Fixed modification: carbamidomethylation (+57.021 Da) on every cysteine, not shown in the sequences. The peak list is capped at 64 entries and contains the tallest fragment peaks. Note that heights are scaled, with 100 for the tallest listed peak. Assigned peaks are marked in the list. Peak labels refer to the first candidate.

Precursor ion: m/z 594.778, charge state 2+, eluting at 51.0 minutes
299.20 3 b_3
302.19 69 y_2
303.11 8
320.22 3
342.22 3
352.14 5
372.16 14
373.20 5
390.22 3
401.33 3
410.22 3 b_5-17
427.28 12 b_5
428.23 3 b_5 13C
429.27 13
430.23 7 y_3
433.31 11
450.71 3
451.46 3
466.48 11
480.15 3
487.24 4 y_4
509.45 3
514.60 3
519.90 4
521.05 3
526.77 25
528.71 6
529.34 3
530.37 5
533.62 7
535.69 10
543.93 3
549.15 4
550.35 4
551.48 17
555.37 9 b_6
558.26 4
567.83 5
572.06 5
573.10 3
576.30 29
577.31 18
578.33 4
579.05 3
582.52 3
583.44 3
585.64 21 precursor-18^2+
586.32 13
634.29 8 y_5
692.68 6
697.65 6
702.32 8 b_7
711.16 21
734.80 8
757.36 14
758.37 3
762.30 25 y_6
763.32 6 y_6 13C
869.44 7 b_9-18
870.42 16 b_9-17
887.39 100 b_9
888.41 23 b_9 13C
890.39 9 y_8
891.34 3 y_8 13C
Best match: GLQGAQM[Oxidation]GQPW 99%
Chemical formula: C51H77N15O16S
Monoisotopic mass: 1187.5393 Da
Share of listed intensity explained: 51%
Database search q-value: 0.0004
Taxon: Homo sapiens
Termini: one end was not made by the enzyme

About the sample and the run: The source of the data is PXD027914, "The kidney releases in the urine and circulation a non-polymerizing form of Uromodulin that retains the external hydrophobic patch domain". The sample material stems from Homo sapiens. Conditions of this sample: method: Orbitrap Fusion Lumos, chymotrypsin digest, CID. The proteins had been digested by chymotrypsin. The technique used to fragment the peptides was CID. MS2 resolution: low (0.5 m/z tolerance).